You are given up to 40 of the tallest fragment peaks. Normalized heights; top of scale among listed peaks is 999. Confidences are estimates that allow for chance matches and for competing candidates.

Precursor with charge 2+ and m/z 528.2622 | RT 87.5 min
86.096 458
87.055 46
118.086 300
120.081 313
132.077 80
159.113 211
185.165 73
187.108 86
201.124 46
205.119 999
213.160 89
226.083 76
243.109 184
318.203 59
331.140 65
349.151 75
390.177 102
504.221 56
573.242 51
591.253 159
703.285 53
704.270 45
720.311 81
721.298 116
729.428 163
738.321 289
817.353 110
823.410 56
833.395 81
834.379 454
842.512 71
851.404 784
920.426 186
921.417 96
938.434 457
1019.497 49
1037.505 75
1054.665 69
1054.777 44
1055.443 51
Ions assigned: 118.086 = y1 +V, 205.119 = y2 +S, 318.203 = y3 +I, 243.109 = b2 +NQ, 390.177 = b3 +F, 504.221 = b4 +N, 591.253 = b5 +S, 738.321 = b6 +F, 851.404 = b7 +I, 938.434 = b8 +S, 187.108 = y2-H2O, 226.083 = b2-NH3, 573.242 = b5-H2O, 720.311 = b6-H2O, 721.298 = b6-NH3, 833.395 = b7-H2O, 834.379 = b7-NH3, 920.426 = b8-H2O, 921.417 = b8-NH3, 87.055 = a1, 823.410 = a7, 201.124 = IS internal, 331.140 = FNS-H2O internal, 349.151 = FNS internal, 86.096 = immonium L/I, 120.081 = immonium F
Top candidate: NQFNSFISV (prob. 99%)
Mods: none
Calculated mass: 1054.5084 Da
Precursor error: +1.4 ppm
Bond coverage: 7 of 8
From protein: SCY1-like protein 2 (SCYL2, Q6P3W7)
Protein positions: 586-594
Taxon: Homo sapiens

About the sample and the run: The sample was prepared from Homo sapiens. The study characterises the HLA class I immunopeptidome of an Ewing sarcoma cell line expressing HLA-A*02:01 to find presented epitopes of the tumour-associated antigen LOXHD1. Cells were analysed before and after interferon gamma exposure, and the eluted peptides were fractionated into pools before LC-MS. Sample conditions: run type: fraction series; strain: SK-N-MC expressing HLA-A*02:01; material: cells; health: Ewing sarcoma; treatment: untreated; extract: HLA class I peptides (bb7.2 immunoprecipitation); fraction: 6. Digestion enzyme: none used. The instrument in this experiment was Orbitrap Fusion.